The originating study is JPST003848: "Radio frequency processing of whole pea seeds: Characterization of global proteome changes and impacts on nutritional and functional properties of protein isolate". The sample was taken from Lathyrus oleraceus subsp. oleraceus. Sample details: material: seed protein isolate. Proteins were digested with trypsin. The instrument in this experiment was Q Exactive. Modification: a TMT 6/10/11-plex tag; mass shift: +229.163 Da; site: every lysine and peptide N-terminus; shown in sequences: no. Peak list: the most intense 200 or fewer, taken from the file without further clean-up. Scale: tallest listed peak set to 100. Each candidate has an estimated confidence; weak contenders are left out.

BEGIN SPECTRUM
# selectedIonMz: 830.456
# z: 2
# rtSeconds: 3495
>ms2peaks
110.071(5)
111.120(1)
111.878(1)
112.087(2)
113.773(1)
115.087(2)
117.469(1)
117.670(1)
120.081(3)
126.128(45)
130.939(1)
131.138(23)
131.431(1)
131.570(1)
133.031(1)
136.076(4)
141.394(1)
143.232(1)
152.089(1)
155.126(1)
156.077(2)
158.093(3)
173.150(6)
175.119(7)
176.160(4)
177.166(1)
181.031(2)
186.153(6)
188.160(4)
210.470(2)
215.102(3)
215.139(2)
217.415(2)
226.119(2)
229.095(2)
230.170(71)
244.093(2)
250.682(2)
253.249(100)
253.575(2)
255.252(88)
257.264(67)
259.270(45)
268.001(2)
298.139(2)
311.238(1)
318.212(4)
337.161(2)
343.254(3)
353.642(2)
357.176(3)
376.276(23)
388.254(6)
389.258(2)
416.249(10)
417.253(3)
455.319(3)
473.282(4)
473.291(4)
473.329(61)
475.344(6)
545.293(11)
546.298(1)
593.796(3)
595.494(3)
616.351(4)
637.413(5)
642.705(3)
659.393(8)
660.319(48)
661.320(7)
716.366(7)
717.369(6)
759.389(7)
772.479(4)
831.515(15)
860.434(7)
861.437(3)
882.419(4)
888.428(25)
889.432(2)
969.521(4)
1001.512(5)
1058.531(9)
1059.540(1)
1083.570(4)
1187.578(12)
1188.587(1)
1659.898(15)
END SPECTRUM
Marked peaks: 376.276 y1, 473.329 y2, 659.393 y4, 772.479 y5, 416.249 b1, 545.293 b2, 660.319 b3, 759.389 b4, 888.428 b5, 1001.512 b6, 1058.531 b7, 1187.578 b8, 455.319 y2-18, 388.254 a1, 860.434 a5, 1659.898 parent, 230.170 intact tag, 126.128 reporter, 131.138 reporter, 389.258 a1 iso1, 417.253 b1 iso1, 546.298 b2 iso1, 661.320 b3 iso1, 861.437 a5 iso1, 889.432 b5 iso1, 1059.540 b7 iso1, 1188.587 b8 iso1
Potential peptides: {"WEDVEIGEPK": 0.99}
Modified residues: only the fixed ones
Formula: C70[13C]8H120N14[15N]2O23
Calculated mass: 1658.8921 Da
Matched intensity: 46%
Backbone bonds with an ion: 9 of 9
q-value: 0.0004
Species: Pisum sativum
Precursor neutral mass: 1658.897 Da
Order not shown by the fragments: none